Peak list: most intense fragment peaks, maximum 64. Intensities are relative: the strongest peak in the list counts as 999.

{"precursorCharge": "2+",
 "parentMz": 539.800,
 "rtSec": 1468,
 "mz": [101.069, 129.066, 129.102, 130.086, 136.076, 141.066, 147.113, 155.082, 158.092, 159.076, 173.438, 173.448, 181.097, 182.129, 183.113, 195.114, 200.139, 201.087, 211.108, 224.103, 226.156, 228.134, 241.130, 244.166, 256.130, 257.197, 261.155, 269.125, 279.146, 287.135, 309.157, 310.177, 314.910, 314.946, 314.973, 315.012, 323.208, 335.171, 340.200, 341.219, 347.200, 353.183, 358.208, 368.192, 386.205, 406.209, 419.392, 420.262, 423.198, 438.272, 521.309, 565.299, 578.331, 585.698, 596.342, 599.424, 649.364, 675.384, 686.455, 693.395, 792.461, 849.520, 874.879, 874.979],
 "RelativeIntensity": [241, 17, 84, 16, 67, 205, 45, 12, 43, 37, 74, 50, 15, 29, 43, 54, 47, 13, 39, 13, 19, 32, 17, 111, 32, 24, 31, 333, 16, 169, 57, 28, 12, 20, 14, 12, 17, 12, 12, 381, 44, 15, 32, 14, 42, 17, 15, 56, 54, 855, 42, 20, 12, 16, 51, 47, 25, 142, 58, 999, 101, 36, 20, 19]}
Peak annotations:
* 147.11 = y(1) +K
* 244.17 = y(2) +P
* 341.22 = y(3) +P
* 438.27 = y(4) +P
* 596.34 = y(6) +GT
* 693.40 = y(7) +P
* 347.20 = y(7)²⁺
* 792.46 = y(8) +V
* 159.08 = b(2) +GT
* 287.14 = b(3) +Q
* 386.21 = b(4) +V
* 129.10 = y(1)-H2O
* 130.09 = y(1)-NH3
* 226.16 = y(2)-H2O
* 323.21 = y(3)-H2O
* 420.26 = y(4)-H2O
* 521.31 = y(5)-H2O
* 261.16 = y(5)-H2O²⁺
* 578.33 = y(6)-H2O
* 675.38 = y(7)-H2O
* 141.07 = b(2)-H2O
* 269.13 = b(3)-H2O
* 368.19 = b(4)-H2O
* 358.21 = a(4)
* 155.08 = int. PG
* 195.11 = int. PP
* 200.14 = int. QV-CO
* 228.13 = int. QV
* 256.13 = int. PGT
* 353.18 = int. PGTP
Rank 1: GTQVPGTPPPK
Reliability: 0.99
Chemical formula: C48H79N13O15 | Cleavages seen: 8 of 10 | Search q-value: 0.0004 | Protein match: Epithelial sodium channel subunit gamma (SCNN1G, P51170) | Location: 616-626 | Observed mass: 1077.585 Da | Stretches of unproven order: G1-T2, G6-T7

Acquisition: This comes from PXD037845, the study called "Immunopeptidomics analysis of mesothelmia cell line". The sample originates from Homo sapiens. HLA class I immunopeptidome of a patient-derived epithelioid mesothelioma cell line, explored to find candidate tumor antigens (cancer testis antigens, endogenous retrovirus-derived and modified peptides) for vaccines. HLA-I peptides were immunoprecipitated from one cell line and fractionated into 10 pooled RP-HPLC fractions, each analysed by LC-MS/MS. Take into account that no protease digestion was applied to these peptides. What were the spectra measured on? Orbitrap Fusion.